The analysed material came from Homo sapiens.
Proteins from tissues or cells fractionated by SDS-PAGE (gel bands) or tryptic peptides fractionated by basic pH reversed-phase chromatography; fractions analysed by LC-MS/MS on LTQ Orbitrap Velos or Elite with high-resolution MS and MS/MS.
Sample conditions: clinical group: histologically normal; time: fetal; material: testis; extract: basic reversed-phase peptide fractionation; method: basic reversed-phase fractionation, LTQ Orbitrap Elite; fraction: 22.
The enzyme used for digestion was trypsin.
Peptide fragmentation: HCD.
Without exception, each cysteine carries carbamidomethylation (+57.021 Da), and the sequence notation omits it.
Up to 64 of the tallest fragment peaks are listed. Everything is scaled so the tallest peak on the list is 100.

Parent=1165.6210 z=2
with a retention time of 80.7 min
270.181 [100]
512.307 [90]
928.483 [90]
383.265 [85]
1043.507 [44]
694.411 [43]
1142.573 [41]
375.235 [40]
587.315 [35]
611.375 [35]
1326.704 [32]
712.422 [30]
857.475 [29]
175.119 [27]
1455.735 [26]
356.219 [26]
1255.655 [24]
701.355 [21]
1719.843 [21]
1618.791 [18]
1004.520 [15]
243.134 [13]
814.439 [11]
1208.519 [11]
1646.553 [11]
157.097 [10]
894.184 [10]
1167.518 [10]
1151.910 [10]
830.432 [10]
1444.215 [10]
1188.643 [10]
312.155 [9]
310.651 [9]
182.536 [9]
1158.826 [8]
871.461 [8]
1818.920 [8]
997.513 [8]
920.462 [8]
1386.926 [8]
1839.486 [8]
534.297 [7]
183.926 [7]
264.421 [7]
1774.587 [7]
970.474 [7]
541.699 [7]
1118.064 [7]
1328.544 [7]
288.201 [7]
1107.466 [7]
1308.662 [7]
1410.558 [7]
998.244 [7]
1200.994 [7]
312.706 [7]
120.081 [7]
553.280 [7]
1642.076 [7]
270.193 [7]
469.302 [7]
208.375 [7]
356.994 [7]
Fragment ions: 175.12 y1; 288.20 y2; 375.24 y3; 587.32 y5; 701.36 y6; 814.44 y7; 871.46 y8; 928.48 y9; 1043.51 y10; 1142.57 y11; 1255.66 y12; 1326.70 y13; 1455.74 y14; 1618.79 y15; 1719.84 y16; 1818.92 y17; 157.10 b1; 270.18 b2; 383.27 b3; 512.31 b4; 611.38 b5; 712.42 b6; 1004.52 b8; 1188.64 b10; 270.19 y2-H2O; 694.41 b6-H2O; 857.48 b7-H2O; 243.13 int LE; 356.22 int LLE
Shortlist:
  [Carbamyl]-LLLEVTYEAIVDGGINPDSLR (very high, 99%)
Precursor error: +4.7 ppm; Share of listed intensity explained: 77%; Bond coverage: 19 of 20; Source protein: Fatty acid synthase (FASN, P49327); Measured neutral mass: 2329.227 Da